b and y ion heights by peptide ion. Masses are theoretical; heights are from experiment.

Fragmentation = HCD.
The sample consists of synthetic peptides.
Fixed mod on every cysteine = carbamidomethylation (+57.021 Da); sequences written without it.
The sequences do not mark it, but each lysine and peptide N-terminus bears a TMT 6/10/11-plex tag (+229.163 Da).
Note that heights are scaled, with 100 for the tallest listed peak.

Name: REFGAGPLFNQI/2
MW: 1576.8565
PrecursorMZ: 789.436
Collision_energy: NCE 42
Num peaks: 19
132.102 4 y1
260.160 4 y2
374.203 2 y3
386.271 16 b1
424.235 46 b6++
472.761 100 b7++
515.314 80 b2
529.303 50 b8++
602.837 12 b9++
659.859 17 b10++
662.382 3 b3
719.404 6 b4
723.888 2 b11++
790.441 9 b5
847.462 39 b6
944.515 6 b7
1057.599 14 b8
1204.668 4 b9
1318.711 5 b10

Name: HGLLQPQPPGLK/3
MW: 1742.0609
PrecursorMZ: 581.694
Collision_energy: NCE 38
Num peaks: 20
212.629 2 b2++
269.171 10 b3++
322.221 52 y4++
325.713 13 b4++
367.229 16 b1
370.747 100 y5++
376.276 25 y1
389.742 25 b5++
424.251 25 b2
438.269 4 b6++
489.360 9 y2
537.335 68 b3
546.381 34 y3
643.434 69 y4
650.419 53 b4
740.487 75 y5
778.477 56 b5
875.530 1 b6
965.598 2 y7
1003.589 6 b7

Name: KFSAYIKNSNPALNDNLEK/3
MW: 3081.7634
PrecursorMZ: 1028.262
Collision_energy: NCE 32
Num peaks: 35
376.276 62 y1
505.318 27 y2
528.318 6 b5++
584.860 8 b6++
587.428 25 b1
618.402 14 y3
621.848 14 y9++
732.445 65 y4
734.497 9 b2
763.489 32 b7++
820.511 30 b8++
821.529 9 b3
847.472 12 y5
864.027 32 b9++
892.566 8 b4
921.048 100 b10++
958.036 12 y13++
961.515 27 y6
969.574 9 b11++
1005.093 27 b12++
1014.578 7 y14++
1055.629 8 b5
1061.635 22 b13++
1074.599 15 y7
1096.110 6 y15++
1118.656 14 b14++
1168.713 8 b6
1175.144 6 y17++
1176.170 25 b15++
1233.191 8 b16++
1242.689 33 y9
1248.679 5 y18++
1289.733 4 b17++
1354.255 5 b18++
1356.732 5 y10

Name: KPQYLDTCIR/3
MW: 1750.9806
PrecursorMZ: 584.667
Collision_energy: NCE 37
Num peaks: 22
175.119 43 y1
288.203 8 y2
294.218 46 b1++
342.744 4 b2++
406.773 29 b3++
448.234 5 y3
488.305 34 b4++
544.847 17 b5++
549.281 100 y4
583.287 4 y9++
587.428 29 b1
602.361 93 b6++
652.884 21 b7++
664.308 22 y5
732.900 14 b8++
777.392 21 y6
812.539 2 b3
940.456 25 y7
975.603 2 b4
1068.514 9 y8
1165.567 93 y9
1203.714 1 b6

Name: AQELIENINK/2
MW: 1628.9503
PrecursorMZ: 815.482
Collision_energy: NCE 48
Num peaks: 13
301.207 54 b1
376.276 17 y1
429.266 50 b2
490.319 19 y2
558.308 100 b3
603.403 5 y3
671.393 47 b4
717.446 4 y4
784.477 15 b5
846.488 3 y5
913.519 9 b6
959.572 2 y6
1027.562 6 b7

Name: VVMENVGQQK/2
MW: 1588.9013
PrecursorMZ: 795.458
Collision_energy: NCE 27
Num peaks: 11
329.239 100 b1
376.276 33 y1
428.307 100 b2
504.334 33 y2
559.348 33 b3
688.390 33 b4
689.414 67 y4
901.501 33 b6
902.526 67 y6
1162.609 33 y8
1261.677 67 y9